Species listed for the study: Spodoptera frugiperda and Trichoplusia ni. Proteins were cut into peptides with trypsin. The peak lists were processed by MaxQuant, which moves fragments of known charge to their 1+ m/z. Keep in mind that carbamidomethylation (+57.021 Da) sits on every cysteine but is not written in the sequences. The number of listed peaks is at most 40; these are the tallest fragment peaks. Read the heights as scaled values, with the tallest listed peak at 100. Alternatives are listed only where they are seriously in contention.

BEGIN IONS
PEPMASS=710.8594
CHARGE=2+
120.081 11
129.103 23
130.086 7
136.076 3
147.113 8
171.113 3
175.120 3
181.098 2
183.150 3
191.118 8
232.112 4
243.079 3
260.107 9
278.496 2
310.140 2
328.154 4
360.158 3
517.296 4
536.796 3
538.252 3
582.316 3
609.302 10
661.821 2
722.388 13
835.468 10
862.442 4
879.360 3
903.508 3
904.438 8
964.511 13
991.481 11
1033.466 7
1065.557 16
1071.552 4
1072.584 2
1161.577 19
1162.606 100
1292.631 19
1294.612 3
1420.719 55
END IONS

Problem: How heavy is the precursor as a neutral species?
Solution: 1419.704 Da, from (m/z − 1.00728) × 2.

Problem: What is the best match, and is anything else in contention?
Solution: KMGLEDMVEQLK
Confidence: very strong

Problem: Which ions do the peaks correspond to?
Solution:
129.103  y(1)-H2O+
130.086  y(1)-NH3+
147.113  y(1)+
360.158  int(MVE)
517.296  y(4)+
862.442  y(7)+
904.438  b(8)+
991.481  y(8)+
1033.466  b(9)+
1161.577  y(10)+
1292.631  y(11)+
1420.719  precursor+

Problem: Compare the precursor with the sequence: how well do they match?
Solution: From the calculated m/z, 710.8624, an error of -4.2 ppm follows.

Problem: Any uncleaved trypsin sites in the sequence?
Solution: The count is 1, after K1.

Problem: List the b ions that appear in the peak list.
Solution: b8 and b9.

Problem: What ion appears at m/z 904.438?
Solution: That's b(8)+ at m/z 904.438, in other words the first 8 residues (KMGLEDMV), charge 1+.